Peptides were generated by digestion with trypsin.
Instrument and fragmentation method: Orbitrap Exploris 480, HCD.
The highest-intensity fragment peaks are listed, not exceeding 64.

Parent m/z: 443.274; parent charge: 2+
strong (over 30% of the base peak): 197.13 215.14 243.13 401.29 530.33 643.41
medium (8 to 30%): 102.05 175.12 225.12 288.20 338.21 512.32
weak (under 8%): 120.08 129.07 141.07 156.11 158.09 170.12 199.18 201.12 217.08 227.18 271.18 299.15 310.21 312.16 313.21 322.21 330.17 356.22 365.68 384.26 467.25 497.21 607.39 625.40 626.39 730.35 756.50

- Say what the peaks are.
  y1 175.12, y2 288.20, y3 401.29, y4 530.33, y5 643.41, y5²⁺ 322.21, y6 756.50, b2 243.13, b3 356.22, y1-NH3 158.09, y2-NH3 271.18, y3-NH3 384.26, y4-H2O 512.32, y5-H2O 625.40, y5-NH3 626.39, y5-H2O²⁺ 313.21, b2-H2O 225.12, b3-H2O 338.21, b4-H2O 467.25, a1 102.05, a2 215.14, internal-LL-CO 199.18, internal-LL 227.18

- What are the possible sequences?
  1) ELLEIIR	98%

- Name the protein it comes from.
  Agmatinase (speB, D6B1E5, Streptomyces albidoflavus), residues 271 to 277; it is shared, with other genes numbering 2.

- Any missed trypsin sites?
  No missed cleavages.